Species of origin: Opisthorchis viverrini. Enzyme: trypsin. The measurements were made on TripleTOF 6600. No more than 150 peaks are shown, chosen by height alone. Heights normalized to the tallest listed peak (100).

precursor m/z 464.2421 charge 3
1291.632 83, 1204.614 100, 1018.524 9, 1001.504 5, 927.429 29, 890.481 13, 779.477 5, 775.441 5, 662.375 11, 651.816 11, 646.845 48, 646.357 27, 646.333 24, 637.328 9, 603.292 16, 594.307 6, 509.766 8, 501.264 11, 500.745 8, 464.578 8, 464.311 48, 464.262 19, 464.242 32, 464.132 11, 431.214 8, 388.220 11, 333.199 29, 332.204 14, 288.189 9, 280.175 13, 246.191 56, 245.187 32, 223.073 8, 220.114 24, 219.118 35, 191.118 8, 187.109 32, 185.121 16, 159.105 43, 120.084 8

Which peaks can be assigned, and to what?
662.375 -> y5 | 775.441 -> y6 | 890.481 -> y7 | 1018.524 -> y8 | 509.766 -> y8++ | 1204.614 -> y9 | 1291.632 -> y10 | 646.333 -> y10++ | 187.109 -> b2 | 1001.504 -> y8-NH3 | 501.264 -> y8-NH3++ | 594.307 -> y9-NH3++ | 637.328 -> y10-H2O++ | 464.242 -> parent+++ | 464.578 -> parent+++ isotope

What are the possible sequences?
VSWQDLKDLMR
Confidence: 99%
Competing matches: nothing close